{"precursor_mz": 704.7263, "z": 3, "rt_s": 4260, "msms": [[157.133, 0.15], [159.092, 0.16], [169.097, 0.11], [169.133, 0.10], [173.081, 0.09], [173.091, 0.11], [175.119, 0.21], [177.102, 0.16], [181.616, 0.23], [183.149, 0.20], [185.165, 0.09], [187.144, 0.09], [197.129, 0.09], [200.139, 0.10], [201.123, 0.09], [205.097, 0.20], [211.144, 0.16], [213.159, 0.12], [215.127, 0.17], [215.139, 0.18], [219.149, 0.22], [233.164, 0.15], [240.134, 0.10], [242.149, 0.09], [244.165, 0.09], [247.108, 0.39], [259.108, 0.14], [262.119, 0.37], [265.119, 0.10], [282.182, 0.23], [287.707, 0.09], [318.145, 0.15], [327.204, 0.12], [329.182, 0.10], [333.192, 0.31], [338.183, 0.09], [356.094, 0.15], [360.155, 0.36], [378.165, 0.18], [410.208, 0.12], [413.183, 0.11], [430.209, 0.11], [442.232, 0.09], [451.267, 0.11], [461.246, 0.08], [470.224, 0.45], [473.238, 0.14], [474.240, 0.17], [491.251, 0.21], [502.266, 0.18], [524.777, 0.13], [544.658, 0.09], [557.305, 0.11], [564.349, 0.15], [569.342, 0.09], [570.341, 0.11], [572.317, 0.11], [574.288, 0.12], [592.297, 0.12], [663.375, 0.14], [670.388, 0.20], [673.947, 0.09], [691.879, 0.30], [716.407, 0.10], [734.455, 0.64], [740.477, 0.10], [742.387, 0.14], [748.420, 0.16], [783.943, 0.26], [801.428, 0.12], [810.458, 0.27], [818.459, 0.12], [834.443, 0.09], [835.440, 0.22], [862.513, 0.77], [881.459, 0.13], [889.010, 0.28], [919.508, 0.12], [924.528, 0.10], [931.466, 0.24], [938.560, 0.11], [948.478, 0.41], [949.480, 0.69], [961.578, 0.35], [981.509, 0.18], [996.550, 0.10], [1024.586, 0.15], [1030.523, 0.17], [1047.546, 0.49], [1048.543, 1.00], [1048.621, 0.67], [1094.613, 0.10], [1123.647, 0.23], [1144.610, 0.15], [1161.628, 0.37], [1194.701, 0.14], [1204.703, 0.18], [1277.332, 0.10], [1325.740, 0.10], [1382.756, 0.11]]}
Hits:
* YTAPLAIGMAVTLGH[Carbamidomethyl]LGTIR: 0.70
Labelled peaks: 175.12 -> y_1; 215.13 -> y_4-NH3++; 247.11 -> b_2-H2O; 265.12 -> b_2; 318.15 -> b_3-H2O; 663.38 -> y_12++; 691.88 -> y_13++; 748.42 -> y_14++; 783.94 -> y_15++; 810.46 -> y_7; 889.01 -> y_17++; 924.53 -> y_18++; 1024.59 -> y_9; 1123.65 -> y_10; 1194.70 -> y_11; 1325.74 -> y_12; 1382.76 -> y_13

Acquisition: The sample derives from Drosophila melanogaster. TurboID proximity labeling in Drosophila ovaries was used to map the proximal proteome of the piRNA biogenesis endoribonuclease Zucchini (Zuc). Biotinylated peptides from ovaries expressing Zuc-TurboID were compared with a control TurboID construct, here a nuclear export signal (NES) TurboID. The sample: material: ovary; extract: streptavidin-enriched biotinylated peptides. Protease used: trypsin. MS instrument: Orbitrap Eclipse | fragmentation: HCD.